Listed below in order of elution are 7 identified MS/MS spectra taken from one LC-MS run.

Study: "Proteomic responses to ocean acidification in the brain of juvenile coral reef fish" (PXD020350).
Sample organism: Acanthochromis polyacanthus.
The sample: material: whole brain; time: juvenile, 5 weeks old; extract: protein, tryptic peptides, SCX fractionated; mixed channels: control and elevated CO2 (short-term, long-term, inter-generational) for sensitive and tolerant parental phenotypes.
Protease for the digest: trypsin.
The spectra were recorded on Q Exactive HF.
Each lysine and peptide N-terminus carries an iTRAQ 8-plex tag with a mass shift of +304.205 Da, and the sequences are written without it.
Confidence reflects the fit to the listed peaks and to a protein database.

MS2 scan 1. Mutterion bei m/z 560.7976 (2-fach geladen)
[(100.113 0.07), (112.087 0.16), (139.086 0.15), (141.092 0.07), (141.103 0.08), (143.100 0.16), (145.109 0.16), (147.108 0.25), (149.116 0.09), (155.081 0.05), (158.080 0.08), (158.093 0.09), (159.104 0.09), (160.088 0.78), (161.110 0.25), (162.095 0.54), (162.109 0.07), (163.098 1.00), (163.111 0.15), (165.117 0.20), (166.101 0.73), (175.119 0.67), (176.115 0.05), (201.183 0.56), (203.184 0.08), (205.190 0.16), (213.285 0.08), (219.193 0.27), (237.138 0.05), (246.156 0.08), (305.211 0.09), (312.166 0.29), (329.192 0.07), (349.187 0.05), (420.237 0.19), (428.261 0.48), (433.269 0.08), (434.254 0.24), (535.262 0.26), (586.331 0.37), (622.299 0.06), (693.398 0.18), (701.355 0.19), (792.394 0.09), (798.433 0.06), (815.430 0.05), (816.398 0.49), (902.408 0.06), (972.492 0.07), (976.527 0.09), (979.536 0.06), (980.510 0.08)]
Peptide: DDSVAPGR, 0.98
What each peak is: 175.119 (y1); 329.192 (y3); 586.331 (y6); 701.355 (y7); 420.237 (b1); 535.262 (b2); 622.299 (b3); 792.394 (b5); 158.093 (y1-NH3); 312.166 (y3-NH3); 112.087 (imm. R-NH3); 305.211 (cleaved tag)

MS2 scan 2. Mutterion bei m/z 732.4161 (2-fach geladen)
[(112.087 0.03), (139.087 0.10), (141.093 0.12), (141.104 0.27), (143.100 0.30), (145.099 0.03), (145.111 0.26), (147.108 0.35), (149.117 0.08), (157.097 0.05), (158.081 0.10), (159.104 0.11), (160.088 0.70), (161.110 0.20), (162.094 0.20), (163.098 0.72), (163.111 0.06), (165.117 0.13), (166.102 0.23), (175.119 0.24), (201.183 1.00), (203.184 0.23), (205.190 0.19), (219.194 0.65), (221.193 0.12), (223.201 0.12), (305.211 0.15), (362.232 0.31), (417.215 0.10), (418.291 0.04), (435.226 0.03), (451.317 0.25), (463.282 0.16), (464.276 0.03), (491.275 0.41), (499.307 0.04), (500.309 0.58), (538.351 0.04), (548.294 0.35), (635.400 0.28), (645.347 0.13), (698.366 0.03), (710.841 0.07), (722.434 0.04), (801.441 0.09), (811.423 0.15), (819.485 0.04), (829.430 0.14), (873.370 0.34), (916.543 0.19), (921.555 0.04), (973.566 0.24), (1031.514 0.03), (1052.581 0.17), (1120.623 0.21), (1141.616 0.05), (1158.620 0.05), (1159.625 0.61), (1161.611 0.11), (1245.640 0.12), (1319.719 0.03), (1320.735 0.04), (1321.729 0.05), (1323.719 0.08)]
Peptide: GEGPPSPSK, 0.99
What each peak is: 451.317 (y1); 538.351 (y2); 635.400 (y3); 722.434 (y4); 819.485 (y5); 916.543 (y6); 973.566 (y7); 362.232 (b1); 491.275 (b2); 548.294 (b3); 645.347 (b4); 829.430 (b6); 811.423 (b6-H2O); 463.282 (a2); 801.441 (a6); 305.211 (cleaved tag)

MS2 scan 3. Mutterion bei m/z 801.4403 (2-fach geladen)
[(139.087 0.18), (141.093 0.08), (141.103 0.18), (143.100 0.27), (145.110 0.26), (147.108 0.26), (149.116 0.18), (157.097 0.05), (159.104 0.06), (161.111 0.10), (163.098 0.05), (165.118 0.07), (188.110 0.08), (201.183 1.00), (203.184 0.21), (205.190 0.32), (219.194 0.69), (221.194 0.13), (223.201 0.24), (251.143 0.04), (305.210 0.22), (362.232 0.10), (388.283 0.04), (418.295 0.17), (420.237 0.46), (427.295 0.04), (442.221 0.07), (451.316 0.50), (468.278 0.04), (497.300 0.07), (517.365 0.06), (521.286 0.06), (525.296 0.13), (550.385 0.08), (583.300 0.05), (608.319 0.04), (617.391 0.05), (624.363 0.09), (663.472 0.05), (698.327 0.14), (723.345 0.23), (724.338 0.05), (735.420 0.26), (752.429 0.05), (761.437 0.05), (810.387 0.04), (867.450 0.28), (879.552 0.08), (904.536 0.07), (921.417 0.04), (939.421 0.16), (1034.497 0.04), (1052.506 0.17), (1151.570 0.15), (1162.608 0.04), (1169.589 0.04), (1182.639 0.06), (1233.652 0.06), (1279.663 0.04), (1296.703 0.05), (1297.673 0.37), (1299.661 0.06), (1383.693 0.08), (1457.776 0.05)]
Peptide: DTSDSELVK, 0.90
What each peak is: 451.316 (y1); 550.385 (y2); 663.472 (y3); 879.552 (y5); 1182.639 (y8); 420.237 (b1); 521.286 (b2); 608.319 (b3); 723.345 (b4); 810.387 (b5); 939.421 (b6); 1052.506 (b7); 1151.570 (b8); 921.417 (b6-H2O); 1034.497 (b7-H2O); 305.210 (cleaved tag)

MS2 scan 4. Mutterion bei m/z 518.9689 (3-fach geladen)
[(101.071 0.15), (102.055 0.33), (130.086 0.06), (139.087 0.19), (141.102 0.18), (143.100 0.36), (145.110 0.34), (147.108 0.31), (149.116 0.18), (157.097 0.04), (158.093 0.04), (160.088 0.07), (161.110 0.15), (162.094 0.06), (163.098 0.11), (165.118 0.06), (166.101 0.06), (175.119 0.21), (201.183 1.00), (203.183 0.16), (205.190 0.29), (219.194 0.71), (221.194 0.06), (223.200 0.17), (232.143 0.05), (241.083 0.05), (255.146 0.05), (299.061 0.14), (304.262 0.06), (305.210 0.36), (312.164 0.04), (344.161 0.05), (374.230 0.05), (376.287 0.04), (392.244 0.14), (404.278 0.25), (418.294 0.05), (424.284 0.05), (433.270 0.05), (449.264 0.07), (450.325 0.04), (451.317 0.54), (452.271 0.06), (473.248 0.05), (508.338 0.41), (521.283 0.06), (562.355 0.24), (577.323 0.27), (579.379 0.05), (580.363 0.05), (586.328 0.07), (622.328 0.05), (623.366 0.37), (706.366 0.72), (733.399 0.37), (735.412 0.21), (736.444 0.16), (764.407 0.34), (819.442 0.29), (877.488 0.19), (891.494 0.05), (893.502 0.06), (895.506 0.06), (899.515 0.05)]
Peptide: SGQELLDGK, 0.99
What each peak is: 451.317 (y1); 508.338 (y2); 623.366 (y3); 736.444 (y4); 392.244 (b1); 449.264 (b2); 577.323 (b3); 706.366 (b4); 819.442 (b5); 101.071 (imm. Q); 102.055 (imm. E); 305.210 (cleaved tag)

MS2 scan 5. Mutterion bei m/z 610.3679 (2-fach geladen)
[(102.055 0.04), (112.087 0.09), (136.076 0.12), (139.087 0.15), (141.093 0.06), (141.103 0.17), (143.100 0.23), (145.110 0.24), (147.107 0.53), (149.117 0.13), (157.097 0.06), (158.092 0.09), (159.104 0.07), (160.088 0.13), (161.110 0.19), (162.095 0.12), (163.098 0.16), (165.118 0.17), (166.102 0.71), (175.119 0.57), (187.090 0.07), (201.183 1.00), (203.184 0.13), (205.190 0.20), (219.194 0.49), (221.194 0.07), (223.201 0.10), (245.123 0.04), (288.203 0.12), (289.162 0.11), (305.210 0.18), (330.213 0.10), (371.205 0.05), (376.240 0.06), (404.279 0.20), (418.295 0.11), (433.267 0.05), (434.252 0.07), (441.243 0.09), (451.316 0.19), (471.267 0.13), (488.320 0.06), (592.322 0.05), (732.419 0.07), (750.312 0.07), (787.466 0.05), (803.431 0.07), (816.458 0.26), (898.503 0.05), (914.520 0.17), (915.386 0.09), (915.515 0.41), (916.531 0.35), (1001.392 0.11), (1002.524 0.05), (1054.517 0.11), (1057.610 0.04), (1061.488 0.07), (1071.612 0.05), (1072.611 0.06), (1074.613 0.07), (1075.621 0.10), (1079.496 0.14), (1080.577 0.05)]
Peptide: VGAAEIISR, 0.90
What each peak is: 175.119 (y1); 488.320 (y4); 816.458 (y8); 404.279 (b1); 732.419 (b5); 158.092 (y1-NH3); 245.123 (y2-NH3); 102.055 (imm. E); 112.087 (imm. R-NH3); 305.210 (cleaved tag)

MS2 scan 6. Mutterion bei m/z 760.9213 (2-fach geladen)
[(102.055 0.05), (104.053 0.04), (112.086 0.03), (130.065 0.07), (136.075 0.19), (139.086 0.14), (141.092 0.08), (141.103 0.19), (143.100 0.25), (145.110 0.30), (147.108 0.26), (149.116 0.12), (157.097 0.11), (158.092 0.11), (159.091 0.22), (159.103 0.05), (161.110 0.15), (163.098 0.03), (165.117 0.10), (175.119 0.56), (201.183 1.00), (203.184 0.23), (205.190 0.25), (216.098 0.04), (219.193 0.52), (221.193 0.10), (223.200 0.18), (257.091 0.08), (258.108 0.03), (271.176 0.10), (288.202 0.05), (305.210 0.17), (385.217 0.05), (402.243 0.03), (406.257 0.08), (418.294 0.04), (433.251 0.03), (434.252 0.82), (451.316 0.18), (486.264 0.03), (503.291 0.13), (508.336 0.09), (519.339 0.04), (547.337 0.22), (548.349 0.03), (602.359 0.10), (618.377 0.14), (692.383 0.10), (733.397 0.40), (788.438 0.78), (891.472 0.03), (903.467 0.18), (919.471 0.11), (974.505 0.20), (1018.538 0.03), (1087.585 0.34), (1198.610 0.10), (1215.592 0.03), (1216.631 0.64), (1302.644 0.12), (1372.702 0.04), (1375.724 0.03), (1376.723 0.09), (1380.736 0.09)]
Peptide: ELADWVTNLR, 0.99
What each peak is: 175.119 (y1); 288.202 (y2); 402.243 (y3); 503.291 (y4); 602.359 (y5); 788.438 (y6); 903.467 (y7); 974.505 (y8); 1087.585 (y9); 434.252 (b1); 547.337 (b2); 618.377 (b3); 733.397 (b4); 919.471 (b5); 1018.538 (b6); 158.092 (y1-NH3); 271.176 (y2-NH3); 385.217 (y3-NH3); 486.264 (y4-NH3); 406.257 (a1); 519.339 (a2); 216.098 (int. TN); 102.055 (imm. E); 112.086 (imm. R-NH3); 159.091 (imm. W); 305.210 (cleaved tag)

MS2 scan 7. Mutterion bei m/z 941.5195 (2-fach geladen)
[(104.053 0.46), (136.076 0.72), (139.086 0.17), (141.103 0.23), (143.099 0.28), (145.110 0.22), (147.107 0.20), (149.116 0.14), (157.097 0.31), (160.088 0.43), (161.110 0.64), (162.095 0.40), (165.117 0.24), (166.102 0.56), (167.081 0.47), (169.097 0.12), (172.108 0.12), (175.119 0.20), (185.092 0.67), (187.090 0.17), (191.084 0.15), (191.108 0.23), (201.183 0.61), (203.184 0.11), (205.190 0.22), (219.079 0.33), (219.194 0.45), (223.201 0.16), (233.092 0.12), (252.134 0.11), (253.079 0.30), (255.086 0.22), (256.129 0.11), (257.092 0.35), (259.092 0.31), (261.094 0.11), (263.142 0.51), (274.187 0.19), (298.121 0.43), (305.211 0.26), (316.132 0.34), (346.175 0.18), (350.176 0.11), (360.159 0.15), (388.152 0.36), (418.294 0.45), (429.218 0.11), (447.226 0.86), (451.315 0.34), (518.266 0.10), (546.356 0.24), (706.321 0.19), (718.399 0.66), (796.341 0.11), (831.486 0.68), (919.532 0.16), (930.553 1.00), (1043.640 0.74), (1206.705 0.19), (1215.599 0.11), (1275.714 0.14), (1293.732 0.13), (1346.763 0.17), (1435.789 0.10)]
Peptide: IQGDIVLYSAAPSMI, 0.99
What each peak is: 263.142 (y2); 350.176 (y3); 447.226 (y4); 518.266 (y5); 418.294 (b1); 546.356 (b2); 718.399 (b4); 831.486 (b5); 930.553 (b6); 1043.640 (b7); 1206.705 (b8); 1293.732 (b9); 1435.789 (b11); 429.218 (y4-H2O); 1275.714 (b9-H2O); 1346.763 (b10-H2O); 256.129 (int. APS); 298.121 (int. PSM-H2O); 316.132 (int. PSM); 104.053 (imm. M); 136.076 (imm. Y); 305.211 (cleaved tag)